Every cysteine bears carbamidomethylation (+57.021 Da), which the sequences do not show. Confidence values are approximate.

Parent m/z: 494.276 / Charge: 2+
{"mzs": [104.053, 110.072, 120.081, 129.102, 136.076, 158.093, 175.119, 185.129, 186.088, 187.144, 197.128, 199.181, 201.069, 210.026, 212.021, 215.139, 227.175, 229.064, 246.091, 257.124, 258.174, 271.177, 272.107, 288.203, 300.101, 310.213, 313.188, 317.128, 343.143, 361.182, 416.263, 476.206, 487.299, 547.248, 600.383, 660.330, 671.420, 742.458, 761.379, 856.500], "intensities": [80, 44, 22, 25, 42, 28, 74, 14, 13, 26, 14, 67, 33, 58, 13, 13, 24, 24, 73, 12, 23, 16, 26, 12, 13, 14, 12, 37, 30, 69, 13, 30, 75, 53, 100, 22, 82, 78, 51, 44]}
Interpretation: MNAALAQLR - firm, 99%
Formula: C41H74N14O12S
Explained intensity: 53%
Backbone bonds with an ion: 8 of 8
From protein: Dynein axonemal heavy chain 2 (DNAH2, Q9P225)
Position in protein: 3220-3228
Taxon: Homo sapiens
Stretches of unproven order: none
Ions assigned:
- M immonium, 104.053
- y1-NH3, 158.093
- y1, 175.119
- AL internal, 185.129
- NA internal, 186.088
- b2-NH3, 229.064
- b2, 246.091
- NAA internal, 257.124
- y2-NH3, 271.177
- y2, 288.203
- b3-NH3, 300.101
- LAQ internal, 313.188
- b3, 317.128
- y3, 416.263
- y4, 487.299
- y5, 600.383
- y6, 671.420
- y7, 742.458
- y8, 856.500

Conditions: The sample derives from Homo sapiens. Sample conditions: material: ejaculated spermatozoa. Proteins were proteolysed with trypsin. The fragmentation method was HCD.